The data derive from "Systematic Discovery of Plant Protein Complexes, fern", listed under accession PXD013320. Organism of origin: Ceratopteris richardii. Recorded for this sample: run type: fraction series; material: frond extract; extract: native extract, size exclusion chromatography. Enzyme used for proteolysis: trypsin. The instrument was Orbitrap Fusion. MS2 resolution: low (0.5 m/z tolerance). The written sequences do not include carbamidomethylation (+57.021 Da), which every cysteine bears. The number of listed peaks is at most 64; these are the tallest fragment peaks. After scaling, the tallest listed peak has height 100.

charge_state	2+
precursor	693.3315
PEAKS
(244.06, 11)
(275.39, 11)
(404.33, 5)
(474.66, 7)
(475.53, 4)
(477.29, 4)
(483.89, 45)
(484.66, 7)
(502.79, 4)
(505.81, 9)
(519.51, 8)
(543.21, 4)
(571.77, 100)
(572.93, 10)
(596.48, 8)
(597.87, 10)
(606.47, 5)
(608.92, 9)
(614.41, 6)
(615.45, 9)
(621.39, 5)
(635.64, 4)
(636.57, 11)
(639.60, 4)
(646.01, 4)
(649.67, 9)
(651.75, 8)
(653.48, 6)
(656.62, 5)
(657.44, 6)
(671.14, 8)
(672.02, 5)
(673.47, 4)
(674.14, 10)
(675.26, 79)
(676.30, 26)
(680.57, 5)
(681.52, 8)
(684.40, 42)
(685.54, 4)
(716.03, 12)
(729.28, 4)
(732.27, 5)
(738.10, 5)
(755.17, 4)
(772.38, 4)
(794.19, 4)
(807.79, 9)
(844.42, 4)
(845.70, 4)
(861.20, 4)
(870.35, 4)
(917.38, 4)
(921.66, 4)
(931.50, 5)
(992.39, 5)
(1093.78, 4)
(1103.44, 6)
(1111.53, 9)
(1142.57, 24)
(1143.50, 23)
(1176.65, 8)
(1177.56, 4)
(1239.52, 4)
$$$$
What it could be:
1. DQPDSQTPLEAGK: 0.99
Modified residues: none | Chemical formula: C57H92N16O24 | Calculated monoisotopic mass: 1384.6470 Da | Explained intensity: 32% | Protein: Uncharacterized protein (KP509_07G019000, A0A8T2UGC0) | Position in protein: 65-77 | Neutral mass: 1384.648 Da | Residues whose order the peaks leave open: D1-Q2, P3-S5, P8-L9, A11-G12
Labelled peaks: b2 = 244.06, y4 = 404.33, b5 = 543.21, y11²⁺ = 571.77, y6 = 614.41, b6 = 671.14, parent-H2O²⁺ = 684.40, b7 = 772.38, b10 = 1111.53, y11 = 1142.57, b12 = 1239.52